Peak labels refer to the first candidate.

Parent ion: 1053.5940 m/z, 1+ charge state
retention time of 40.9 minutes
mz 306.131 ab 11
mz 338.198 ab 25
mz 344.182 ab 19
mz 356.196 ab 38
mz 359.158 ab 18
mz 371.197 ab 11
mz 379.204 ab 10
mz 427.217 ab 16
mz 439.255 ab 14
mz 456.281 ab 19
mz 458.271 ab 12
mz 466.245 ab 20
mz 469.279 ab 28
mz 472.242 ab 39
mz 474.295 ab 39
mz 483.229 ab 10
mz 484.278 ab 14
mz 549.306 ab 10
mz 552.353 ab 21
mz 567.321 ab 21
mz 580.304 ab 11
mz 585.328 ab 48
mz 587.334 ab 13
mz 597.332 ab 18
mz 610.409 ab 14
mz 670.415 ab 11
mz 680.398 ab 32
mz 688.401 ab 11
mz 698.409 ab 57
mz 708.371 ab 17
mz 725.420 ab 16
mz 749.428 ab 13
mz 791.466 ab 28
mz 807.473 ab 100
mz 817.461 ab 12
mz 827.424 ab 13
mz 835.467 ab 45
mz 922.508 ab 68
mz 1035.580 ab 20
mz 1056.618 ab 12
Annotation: [(356.196, "y3"), (469.279, "y4"), (597.332, "y5"), (827.424, "y7"), (585.328, "b5"), (698.409, "b6"), (835.467, "b7"), (922.508, "b8"), (580.304, "y5-NH3"), (708.371, "y6-H2O"), (439.255, "b4-H2O"), (567.321, "b5-H2O"), (680.398, "b6-H2O"), (817.461, "b7-H2O"), (670.415, "a6"), (807.473, "a7"), (1035.580, "parent-H2O"), (344.182, "int(LTE)"), (359.158, "int(TEQ)"), (371.197, "int(EQI)"), (379.204, "int(QIH)"), (466.245, "int(QIHS)"), (472.242, "int(LTEQ)")]
Assignment: LLTEQIHSL (confidence 99%)
Mods: none
Elemental formula: C47H80N12O15
Theoretical neutral mass: 1052.5866 Da
Precursor mass error: +0.1 ppm
Bonds covered: 6 of 8
Protein: Golgin subfamily B member 1 (GOLGB1, Q14789)
Residues: 793-801
Order not shown by the fragments: T3-E4

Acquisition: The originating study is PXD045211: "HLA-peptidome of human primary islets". Organism of origin: Homo sapiens. Conditions of this sample: material: pancreatic islets; clinical group: non-diabetic donor; treatment: none (untreated); extract: HLA class I-bound peptides (W6/32 immunoprecipitation). No protease was used to prepare these peptides. Spectra were acquired on timsTOF SCP.